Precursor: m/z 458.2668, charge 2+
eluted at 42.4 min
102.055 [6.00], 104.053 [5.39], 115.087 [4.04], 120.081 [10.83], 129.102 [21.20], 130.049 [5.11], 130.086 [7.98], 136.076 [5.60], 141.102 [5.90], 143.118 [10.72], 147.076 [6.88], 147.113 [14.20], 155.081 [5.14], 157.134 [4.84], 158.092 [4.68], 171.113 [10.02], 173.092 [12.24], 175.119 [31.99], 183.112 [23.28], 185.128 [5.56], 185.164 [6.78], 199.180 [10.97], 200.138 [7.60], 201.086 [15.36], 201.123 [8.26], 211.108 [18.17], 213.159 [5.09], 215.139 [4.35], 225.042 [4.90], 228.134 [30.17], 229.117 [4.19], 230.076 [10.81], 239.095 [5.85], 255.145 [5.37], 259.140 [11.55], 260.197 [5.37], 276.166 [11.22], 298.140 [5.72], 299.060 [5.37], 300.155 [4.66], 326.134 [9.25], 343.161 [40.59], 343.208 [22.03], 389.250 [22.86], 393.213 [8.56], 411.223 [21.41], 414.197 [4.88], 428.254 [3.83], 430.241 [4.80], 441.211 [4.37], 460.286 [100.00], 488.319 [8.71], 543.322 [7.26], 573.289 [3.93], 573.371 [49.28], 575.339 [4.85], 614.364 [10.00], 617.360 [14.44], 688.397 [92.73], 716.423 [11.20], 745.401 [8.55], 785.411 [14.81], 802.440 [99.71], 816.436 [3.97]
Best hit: INDIAITR
Estimated probability: 99%
Bond coverage: 7 of 7
Source protein: CTLH domain-containing protein (AXG93_1923s1270, A0A176VE31)
Protein positions: 401-408
Organism: Marchantia polymorpha
Stretches of unproven order: none
Fragment matches:
* 157.134 = int IA-CO
* 158.092 = y1-NH3
* 175.119 = y1
* 185.128 = int IA
* 200.138 = a2
* 201.123 = int DI-CO
* 211.108 = b2-NH3
* 215.139 = int IT
* 228.134 = b2
* 229.117 = int DI
* 230.076 = int ND
* 259.140 = y2-NH3
* 276.166 = y2
* 300.155 = int DIA
* 326.134 = b3-NH3
* 343.161 = b3
* 389.250 = y3
* 393.213 = y7-NH3++
* 414.197 = int NDIA
* 460.286 = y4
* 573.371 = y5
* 688.397 = y6
* 785.411 = y7-NH3
* 802.440 = y7

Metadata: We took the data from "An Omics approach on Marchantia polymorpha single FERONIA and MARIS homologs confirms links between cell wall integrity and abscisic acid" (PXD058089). Source species: Marchantia polymorpha. The sample: run type: fraction series; material: thallus with rhizoids; pooled conditions: Tak-1, Tak-2, Mpfer-1, Mpmri-1; extract: strong cation exchange fractionation; fraction: SCX fraction 5. Enzyme: trypsin. Peptides were fragmented with HCD and the spectra were recorded on Q Exactive Plus.